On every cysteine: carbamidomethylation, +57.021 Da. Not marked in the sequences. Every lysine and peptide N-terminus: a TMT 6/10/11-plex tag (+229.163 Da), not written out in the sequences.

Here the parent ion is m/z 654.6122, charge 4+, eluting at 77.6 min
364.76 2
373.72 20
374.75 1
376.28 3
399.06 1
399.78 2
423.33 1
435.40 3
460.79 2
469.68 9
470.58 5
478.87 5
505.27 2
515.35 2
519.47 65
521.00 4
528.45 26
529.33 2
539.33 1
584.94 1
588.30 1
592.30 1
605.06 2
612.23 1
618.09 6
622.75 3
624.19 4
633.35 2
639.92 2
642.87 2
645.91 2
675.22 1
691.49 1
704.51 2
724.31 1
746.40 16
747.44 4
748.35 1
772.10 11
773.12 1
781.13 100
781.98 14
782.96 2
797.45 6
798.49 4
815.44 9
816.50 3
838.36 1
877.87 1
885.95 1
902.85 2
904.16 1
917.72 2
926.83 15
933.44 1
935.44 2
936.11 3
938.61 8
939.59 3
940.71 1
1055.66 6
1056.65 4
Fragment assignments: 376.28 (y_1 +K), 746.40 (y_5), 373.72 (y_5^2), 781.13 (y_14^2), 1055.66 (b_9), 528.45 (b_9^2), 935.44 (b_18^2), 772.10 (y_14-H2O^2), 938.61 (b_8-H2O), 519.47 (b_9-H2O^2), 926.83 (b_18-H2O^2), 939.59 (b_8-H2O+i), 1056.65 (b_9+i)
Match: TVGTPIASVPGSTNTGTVPGSEK, good, 90%
Precursor mass error: -0.9 ppm
Share of listed intensity explained: 68%
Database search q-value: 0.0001
Protein match: 26S proteasome non-ATPase regulatory subunit 1 (PSMD1, Q99460)
Protein positions: 270-292

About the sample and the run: The sample material stems from Homo sapiens. Protease used: trypsin. Acquired on Orbitrap Fusion Lumos with CID. Fragment masses are of low resolution, good to about 0.5 m/z.